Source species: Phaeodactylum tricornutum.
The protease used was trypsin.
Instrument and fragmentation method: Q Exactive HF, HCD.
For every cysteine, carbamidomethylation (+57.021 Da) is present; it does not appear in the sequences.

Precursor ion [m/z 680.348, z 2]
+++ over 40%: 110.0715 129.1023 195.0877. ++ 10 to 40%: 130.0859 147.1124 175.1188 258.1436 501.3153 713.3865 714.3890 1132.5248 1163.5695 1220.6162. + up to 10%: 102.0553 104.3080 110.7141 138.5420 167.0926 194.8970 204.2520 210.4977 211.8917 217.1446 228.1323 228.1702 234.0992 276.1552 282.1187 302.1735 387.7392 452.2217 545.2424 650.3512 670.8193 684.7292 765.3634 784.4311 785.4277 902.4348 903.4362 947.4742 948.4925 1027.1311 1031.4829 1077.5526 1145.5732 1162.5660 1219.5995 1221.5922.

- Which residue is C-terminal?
  Lysine, i.e. K.

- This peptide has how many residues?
  11 residues in total.

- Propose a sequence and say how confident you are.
  VKTEHDFNLEK
Reliability: 0.99
Close rivals: none

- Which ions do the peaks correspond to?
    147.1124 y1
  276.1552 y2
  650.3512 y5
  902.4348 y7
  1031.4829 y8
  1132.5248 y9
  228.1702 b2
  129.1023 y1-H2O
  130.0859 y1-NH3
  258.1436 y2-H2O
  102.0553 imm. E
  110.0715 imm. H